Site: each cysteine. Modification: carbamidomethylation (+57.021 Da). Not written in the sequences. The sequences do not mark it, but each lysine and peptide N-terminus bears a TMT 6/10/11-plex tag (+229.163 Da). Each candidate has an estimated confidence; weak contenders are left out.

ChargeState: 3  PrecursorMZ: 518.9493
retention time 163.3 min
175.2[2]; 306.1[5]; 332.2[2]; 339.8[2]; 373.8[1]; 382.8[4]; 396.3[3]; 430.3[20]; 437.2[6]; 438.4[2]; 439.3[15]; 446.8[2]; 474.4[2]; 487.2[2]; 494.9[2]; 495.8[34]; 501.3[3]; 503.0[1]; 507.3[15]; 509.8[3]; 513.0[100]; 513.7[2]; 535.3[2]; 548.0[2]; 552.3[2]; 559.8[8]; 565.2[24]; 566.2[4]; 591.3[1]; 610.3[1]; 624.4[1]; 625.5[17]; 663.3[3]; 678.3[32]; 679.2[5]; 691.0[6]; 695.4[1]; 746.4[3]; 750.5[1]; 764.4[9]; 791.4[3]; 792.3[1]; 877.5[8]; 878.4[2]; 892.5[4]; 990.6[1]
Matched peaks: y2 at 306.1 | y5++ at 339.8 | b5++ at 382.8 | y6++ at 396.3 | b6-H2O++ at 430.3 | y3 at 437.2 | b6++ at 439.3 | b7++ at 495.8 | a3 at 507.3 | parent-H2O+++ at 513.0 | b3 at 535.3 | b8++ at 559.8 | y4 at 565.2 | y4 isotope at 566.2 | b9++ at 625.5 | b4 at 663.3 | y5 at 678.3 | y5 isotope at 679.2 | b10++ at 691.0 | b5-H2O at 746.4 | b5 at 764.4 | y6 at 791.4 | y6 isotope at 792.3 | b6 at 877.5 | b6 isotope at 878.4 | y7 at 892.5 | b7 at 990.6
Match: ASFQTLIQMMR (prob. 99%)
Mods: only the fixed ones
Calculated monoisotopic mass: 1553.8261 Da
Error: -0.0 ppm
Bonds covered: 8 of 10
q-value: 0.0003
Taxon: Homo sapiens
Stretches of unproven order: A1-F3

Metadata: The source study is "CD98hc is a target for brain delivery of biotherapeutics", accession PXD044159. The sample was sourced from Homo sapiens. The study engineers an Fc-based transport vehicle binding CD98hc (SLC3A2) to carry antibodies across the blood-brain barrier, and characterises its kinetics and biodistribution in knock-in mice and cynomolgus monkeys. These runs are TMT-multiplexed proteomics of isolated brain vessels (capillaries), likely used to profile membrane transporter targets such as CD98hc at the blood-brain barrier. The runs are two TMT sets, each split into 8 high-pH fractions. Protease for the digest: trypsin. Spectra were recorded on Orbitrap Fusion using CID fragmentation. Fragment tolerance: 0.5 m/z.